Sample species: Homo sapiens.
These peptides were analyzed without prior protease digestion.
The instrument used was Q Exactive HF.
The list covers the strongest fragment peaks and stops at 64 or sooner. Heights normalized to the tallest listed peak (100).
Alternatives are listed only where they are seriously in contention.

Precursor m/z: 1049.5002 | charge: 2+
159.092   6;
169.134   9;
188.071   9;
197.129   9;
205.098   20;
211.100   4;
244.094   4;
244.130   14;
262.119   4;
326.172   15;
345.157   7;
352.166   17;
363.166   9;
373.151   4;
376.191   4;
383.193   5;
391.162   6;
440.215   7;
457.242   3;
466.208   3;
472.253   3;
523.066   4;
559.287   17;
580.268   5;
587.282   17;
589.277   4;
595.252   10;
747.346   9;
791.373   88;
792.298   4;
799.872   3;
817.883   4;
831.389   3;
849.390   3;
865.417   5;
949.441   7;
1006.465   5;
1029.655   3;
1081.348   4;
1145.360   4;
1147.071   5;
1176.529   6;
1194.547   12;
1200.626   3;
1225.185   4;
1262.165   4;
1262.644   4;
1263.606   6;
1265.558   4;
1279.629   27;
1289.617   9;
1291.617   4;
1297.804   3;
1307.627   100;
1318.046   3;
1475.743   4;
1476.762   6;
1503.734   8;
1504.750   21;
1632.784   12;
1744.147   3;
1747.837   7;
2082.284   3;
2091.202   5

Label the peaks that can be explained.
205.098,y(1)
352.166,y(2)
466.208,y(4)
595.252,y(5)
791.373,y(7)
472.253,b(4)
559.287,b(5)
747.346,b(7)
949.441,b(9)
1006.465,b(10)
1194.547,b(12)
1307.627,b(13)
1503.734,b(15)
1632.784,b(16)
1176.529,b(12)-H2O
1289.617,b(13)-H2O
1279.629,a(13)
169.134,int. PV-CO
197.129,int. PV
244.094,int. EGG
262.119,int. GGF
326.172,int. PVE
383.193,int. PVEG
391.162,int. GMTT
440.215,int. PVEGG
587.282,int. PVEGGF
159.092,imm(W)

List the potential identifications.
LSDRSGMTTGSTLPVEGGFW
Posterior probability: 0.99

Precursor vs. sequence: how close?
theoretical_mz=1049.4991; error=+1.0 ppm.